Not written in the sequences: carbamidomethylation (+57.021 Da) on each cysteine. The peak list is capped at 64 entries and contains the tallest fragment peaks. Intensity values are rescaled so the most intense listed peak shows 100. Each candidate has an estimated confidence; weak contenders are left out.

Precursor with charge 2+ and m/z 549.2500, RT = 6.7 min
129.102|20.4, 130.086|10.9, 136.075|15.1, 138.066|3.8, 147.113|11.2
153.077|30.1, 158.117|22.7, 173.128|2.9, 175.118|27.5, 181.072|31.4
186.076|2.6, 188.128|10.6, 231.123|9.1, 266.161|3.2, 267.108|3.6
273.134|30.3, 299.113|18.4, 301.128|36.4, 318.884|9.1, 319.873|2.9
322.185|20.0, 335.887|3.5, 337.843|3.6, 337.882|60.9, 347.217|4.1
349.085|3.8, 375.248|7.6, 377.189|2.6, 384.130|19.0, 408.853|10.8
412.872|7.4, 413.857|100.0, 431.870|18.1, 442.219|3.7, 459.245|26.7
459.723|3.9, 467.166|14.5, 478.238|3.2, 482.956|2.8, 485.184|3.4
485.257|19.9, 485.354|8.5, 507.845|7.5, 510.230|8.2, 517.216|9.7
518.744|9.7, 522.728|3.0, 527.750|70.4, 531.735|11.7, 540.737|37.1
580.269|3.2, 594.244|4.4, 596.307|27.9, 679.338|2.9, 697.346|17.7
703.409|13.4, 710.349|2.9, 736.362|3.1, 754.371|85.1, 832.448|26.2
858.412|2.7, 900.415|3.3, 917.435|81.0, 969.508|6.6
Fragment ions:
y1	175.12
y2	322.19
y3	459.25
y4	596.31
y5	697.35
y6	754.37
y7	917.44
b1	181.07
y3-NH3	442.22
y5-H2O	679.34
y6-H2O	736.36
y7-NH3	900.42
a1	153.08
p-NH3++	540.74
Y immonium	136.08
Candidate: (+43.01)-HYGTHHFR
Match probability: 90%
Modified residues: carbamylation on the N-terminus; Monoisotopic mass: 1096.4951 Da; Precursor mass error: -8.8 ppm; Neutral mass: 1096.485 Da; Order taken from the database: none

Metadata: Sample origin: Homo sapiens. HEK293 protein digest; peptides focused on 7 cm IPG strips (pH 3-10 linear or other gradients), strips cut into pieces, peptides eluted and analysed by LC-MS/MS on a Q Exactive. Sample details: run type: fraction series; strain: HEK293; material: cells; dose: 1 mg peptide; fraction: 06. Proteins were subjected to digestion with trypsin. Fragmentation = HCD.